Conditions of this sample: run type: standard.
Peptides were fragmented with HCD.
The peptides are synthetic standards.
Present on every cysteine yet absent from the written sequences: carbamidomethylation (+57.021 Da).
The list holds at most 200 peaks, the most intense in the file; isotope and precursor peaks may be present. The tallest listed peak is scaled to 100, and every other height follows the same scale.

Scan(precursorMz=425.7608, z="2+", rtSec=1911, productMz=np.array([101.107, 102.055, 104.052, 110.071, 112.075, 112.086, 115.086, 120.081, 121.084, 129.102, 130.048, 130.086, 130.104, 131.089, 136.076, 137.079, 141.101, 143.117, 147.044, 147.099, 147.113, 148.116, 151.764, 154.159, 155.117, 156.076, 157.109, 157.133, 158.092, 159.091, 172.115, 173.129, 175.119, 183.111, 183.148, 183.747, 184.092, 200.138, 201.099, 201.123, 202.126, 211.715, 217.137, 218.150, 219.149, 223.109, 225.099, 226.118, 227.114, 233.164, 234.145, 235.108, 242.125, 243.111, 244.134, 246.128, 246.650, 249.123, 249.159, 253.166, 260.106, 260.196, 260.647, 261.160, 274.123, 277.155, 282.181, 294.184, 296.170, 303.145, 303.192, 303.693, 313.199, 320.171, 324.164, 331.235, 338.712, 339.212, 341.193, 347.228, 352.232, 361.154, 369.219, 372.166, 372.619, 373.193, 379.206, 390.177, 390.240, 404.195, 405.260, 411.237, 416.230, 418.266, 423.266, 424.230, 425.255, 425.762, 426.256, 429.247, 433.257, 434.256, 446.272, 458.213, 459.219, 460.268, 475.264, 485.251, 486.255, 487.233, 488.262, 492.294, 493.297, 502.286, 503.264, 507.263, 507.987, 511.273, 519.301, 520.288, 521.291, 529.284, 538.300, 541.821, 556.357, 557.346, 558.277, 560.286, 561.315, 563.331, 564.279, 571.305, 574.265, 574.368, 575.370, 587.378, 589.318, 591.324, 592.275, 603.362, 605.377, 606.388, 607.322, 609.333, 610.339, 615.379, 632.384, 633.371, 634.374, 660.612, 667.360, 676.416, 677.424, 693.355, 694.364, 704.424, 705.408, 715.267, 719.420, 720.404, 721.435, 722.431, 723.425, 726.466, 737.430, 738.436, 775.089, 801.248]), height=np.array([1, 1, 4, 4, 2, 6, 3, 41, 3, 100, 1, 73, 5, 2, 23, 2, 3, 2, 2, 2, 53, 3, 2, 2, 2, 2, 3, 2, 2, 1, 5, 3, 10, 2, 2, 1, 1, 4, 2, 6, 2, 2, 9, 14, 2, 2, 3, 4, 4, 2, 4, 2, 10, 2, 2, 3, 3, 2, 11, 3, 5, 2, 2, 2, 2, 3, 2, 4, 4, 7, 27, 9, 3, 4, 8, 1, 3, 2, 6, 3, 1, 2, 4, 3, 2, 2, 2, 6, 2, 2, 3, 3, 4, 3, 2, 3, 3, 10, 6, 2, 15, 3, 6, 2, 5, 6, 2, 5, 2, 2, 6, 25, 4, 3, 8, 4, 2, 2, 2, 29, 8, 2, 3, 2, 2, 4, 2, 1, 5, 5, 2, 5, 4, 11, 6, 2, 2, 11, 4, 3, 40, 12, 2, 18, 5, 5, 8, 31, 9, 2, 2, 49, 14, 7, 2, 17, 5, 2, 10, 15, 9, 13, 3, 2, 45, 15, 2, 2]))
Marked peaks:
y1: 147.113
y2: 218.150
y3: 331.235
y4: 418.266
y5: 574.368
y6: 737.430
y6++: 369.219
b2: 277.155
b3: 433.257
b4: 520.288
b4++: 260.647
b5: 633.371
y1-H2O: 129.102
y1-NH3: 130.086
y2-H2O: 200.138
y2-NH3: 201.123
y5-H2O: 556.357
y5-NH3: 557.346
y6-H2O: 719.420
y6-NH3: 720.404
b3-NH3: 416.230
b4-NH3: 503.264
a2: 249.159
a3: 405.260
a4: 492.294
a5: 605.377
prec++: 425.762
imm. K: 101.107
imm. R-NH3: 112.086
imm. Y: 136.076
y1-H2O M+1: 130.104
y1-NH3 M+1: 131.089
imm. Y M+1: 137.079
y1 M+1: 148.116
y2-NH3 M+1: 202.126
b3 M+1: 434.256
a4 M+1: 493.297
b4 M+1: 521.291
y5 M+1: 575.370
b5 M+1: 634.374
y6 M+1: 738.436
Putative IDs:
1. IYRSLAK, very strong
Formula: C39H67N11O10
Monoisotopic mass: 849.5072 Da
Explained intensity: 51%
Bonds covered: 6 of 6
Residues the ladder does not order: none